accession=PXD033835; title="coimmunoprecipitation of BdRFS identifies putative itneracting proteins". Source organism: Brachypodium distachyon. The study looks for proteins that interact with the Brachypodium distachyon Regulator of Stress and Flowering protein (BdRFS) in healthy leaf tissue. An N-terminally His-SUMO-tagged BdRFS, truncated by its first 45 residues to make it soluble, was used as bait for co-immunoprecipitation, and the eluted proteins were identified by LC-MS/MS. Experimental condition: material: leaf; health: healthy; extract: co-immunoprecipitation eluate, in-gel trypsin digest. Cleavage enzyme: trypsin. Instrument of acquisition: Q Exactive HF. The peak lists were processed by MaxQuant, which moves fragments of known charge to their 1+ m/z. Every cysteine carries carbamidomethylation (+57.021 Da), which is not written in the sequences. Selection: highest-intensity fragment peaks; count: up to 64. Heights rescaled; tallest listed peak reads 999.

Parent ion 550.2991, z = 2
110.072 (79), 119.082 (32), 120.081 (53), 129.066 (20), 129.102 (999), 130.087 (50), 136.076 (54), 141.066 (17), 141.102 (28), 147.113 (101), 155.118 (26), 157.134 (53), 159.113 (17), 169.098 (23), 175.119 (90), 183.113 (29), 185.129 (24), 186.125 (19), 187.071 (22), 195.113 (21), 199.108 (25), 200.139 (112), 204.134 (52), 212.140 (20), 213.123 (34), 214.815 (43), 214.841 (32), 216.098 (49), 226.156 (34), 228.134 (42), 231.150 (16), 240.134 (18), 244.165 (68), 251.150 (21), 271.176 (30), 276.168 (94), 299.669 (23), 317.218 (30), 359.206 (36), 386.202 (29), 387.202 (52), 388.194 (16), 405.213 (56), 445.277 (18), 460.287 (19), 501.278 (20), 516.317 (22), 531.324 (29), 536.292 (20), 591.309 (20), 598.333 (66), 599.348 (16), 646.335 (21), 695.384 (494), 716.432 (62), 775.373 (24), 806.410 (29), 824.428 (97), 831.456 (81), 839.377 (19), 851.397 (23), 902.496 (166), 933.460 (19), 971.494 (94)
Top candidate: KFEPPAAPSR
Confidence: 99%
Could also be: none close
Modified residues: none; Formula: C50H78N14O14; Bonds covered: 7 of 9; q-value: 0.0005; Measured neutral mass: 1098.584 Da
Assigned peaks:
120.081,imm. F
175.119,y1
240.134,internal-PAA
276.168,b2
299.669,y6²⁺
359.206,y3
387.202,b3-H2O
405.213,b3
501.278,y5
598.333,y6
695.384,y7
806.410,y8-H2O
824.428,y8
971.494,y9